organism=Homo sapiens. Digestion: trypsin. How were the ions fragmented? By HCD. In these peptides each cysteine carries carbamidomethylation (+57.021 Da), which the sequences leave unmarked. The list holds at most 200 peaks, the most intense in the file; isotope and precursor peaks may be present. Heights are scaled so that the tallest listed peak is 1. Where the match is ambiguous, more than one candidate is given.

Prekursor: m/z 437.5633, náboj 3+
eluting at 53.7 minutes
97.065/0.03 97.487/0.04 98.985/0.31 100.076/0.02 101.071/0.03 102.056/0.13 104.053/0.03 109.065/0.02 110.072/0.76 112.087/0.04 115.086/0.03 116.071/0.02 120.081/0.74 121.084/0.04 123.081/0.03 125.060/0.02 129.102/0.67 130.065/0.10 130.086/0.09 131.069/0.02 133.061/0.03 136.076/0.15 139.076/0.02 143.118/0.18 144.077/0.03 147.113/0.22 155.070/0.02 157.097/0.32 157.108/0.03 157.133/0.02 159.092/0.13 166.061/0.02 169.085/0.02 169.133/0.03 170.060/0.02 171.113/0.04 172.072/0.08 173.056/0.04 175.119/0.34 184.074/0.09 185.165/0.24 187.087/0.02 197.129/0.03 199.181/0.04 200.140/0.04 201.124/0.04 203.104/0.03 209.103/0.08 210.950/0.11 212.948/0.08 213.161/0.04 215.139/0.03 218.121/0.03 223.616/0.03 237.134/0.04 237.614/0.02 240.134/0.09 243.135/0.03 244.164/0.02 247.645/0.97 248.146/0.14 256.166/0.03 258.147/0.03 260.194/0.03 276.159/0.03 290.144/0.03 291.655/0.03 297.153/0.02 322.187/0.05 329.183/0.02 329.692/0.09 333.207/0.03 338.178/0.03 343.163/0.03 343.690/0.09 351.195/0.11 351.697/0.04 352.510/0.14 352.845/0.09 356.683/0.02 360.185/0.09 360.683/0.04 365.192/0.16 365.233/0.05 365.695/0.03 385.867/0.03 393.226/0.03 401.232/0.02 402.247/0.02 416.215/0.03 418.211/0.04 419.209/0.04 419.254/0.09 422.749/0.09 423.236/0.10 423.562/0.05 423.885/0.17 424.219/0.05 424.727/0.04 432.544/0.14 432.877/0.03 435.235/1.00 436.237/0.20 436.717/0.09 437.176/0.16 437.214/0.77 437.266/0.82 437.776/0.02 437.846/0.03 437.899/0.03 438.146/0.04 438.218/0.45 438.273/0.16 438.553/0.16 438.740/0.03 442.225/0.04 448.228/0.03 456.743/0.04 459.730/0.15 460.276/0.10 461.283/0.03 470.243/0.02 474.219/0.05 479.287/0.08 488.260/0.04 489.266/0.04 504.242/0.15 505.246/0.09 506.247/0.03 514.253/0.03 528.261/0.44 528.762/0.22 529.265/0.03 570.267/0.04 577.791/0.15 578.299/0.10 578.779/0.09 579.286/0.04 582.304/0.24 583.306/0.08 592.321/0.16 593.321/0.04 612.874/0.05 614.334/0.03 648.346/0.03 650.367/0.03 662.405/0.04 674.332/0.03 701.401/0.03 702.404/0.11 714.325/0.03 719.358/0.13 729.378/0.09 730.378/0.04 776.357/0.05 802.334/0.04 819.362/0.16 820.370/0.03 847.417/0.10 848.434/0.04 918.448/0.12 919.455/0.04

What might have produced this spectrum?
[Carbamyl]-LVHAQHFPYR
Assignment confidence: very strong, 99%

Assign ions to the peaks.
immonium Q at 101.071 | immonium H at 110.072 | immonium R-NH3 at 112.087 | immonium F at 120.081 | immonium F isotope at 121.084 | a1 at 129.102 | immonium Y at 136.076 | b1 at 157.097 | y1-H2O at 157.108 | y1 at 175.119 | int HA at 209.103 | y3^2 at 218.121 | int VH at 237.134 | b2 at 256.166 | y4^2 at 291.655 | y2 at 338.178 | y8^3 at 352.510 | y8^3 isotope at 352.845 | b6-NH3^2 at 356.683 | y5^2 at 360.185 | b6^2 at 365.192 | a3 at 365.233 | b6^2 isotope at 365.695 | b3 at 393.226 | y3-NH3 at 418.211 | y3 at 435.235 | y3 isotope at 436.237 | y7^2 at 459.730 | int HAQH at 474.219 | y8^2 at 528.261 | y8^2 isotope at 528.762 | y8^2 2nd isotope at 529.265 | y9^2 at 577.791 | y4 at 582.304 | y4 isotope at 583.306 | b5 at 592.321 | b5 isotope at 593.321 | y5 at 719.358 | b6 at 729.378 | b6 isotope at 730.378 | y6 at 847.417 | y7 at 918.448 | y7 isotope at 919.455